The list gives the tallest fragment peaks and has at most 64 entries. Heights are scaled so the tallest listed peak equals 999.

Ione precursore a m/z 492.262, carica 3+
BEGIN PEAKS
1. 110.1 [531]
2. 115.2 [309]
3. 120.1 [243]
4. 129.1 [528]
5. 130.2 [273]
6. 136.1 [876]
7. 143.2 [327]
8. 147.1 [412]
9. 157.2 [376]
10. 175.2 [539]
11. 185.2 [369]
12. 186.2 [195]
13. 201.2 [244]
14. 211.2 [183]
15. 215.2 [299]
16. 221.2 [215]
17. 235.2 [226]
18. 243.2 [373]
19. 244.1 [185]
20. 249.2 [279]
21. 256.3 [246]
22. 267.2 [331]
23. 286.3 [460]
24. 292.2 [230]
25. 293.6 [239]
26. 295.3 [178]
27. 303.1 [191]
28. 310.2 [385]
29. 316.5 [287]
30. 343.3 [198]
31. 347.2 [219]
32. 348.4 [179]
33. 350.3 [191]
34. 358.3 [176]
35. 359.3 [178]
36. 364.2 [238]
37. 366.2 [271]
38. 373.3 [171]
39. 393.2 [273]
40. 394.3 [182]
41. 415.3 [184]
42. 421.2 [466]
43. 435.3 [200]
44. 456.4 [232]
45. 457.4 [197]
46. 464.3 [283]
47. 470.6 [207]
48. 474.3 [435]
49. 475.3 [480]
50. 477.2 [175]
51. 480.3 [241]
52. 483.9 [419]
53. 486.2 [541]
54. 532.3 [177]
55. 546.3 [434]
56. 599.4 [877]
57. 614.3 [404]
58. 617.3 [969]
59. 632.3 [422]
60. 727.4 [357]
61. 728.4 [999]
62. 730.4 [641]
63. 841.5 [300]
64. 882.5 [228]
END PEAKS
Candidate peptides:
* EHVEHILAAQATR (prob. 0.99)
Cleavages seen: 9 of 12; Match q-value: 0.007; Order not fixed by the main ion series: E1-H2, E4-H5, A11-T12
Labelled peaks: H immonium (110.1); y1-H2O (157.2); y1 (175.2); b2-H2O or b6³⁺ (249.2); b2 (267.2); y3 (347.2); b6-H2O²⁺ (364.2); b3 (366.2); b6²⁺ (373.3); b8-H2O²⁺ (456.4); y4 (475.3); b4-H2O (477.2); y5 (546.3); b5-H2O (614.3); y6 (617.3); b5 (632.3); y7 (730.4)

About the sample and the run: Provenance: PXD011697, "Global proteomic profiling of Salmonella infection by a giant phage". The sample was taken from Salmonella phage SPN3US. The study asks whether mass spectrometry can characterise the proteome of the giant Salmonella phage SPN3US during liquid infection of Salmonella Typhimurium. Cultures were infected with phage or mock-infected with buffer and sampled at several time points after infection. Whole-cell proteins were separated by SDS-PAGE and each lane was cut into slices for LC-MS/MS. Conditions of this sample: material: cells; medium: M9CA medium with glucose. Proteolysis: trypsin. Run on Orbitrap Fusion Lumos. Fragment tolerance: 0.5 m/z.